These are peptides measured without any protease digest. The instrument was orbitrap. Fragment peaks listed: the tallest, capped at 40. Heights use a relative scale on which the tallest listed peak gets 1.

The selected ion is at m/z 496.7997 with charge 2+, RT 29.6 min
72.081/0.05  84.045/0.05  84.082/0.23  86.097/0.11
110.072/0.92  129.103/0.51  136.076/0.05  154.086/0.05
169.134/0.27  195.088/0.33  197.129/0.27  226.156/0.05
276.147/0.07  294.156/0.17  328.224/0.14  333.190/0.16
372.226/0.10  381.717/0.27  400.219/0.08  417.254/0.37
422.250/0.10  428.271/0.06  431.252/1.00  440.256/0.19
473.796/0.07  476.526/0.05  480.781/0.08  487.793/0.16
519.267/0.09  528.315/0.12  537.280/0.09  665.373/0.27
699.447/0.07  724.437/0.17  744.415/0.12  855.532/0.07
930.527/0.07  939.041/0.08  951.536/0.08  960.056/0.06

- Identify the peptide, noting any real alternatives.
  HGVKDKPVL (prob. 0.99)

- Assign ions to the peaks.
  72.081 imm. V; 84.082 imm. K-NH3; 86.097 imm. L/I; 110.072 imm. H; 169.134 int PV-CO; 195.088 b2; 197.129 int PV; 226.156 int KP; 276.147 b3-H2O; 294.156 b3; 328.224 y3; 333.190 b6^2+; 372.226 int KDK; 381.717 b7^2+; 400.219 int GVKD; 422.250 b4; 428.271 y8^2+; 431.252 b8^2+; 487.793 precursor-H2O^2+; 519.267 b5-H2O; 537.280 b5; 665.373 b6; 699.447 y6; 744.415 b7-H2O; 855.532 y8

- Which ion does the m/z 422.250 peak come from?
  m/z 422.250 is b4: the first 4 residues (HGVK), charge 1+.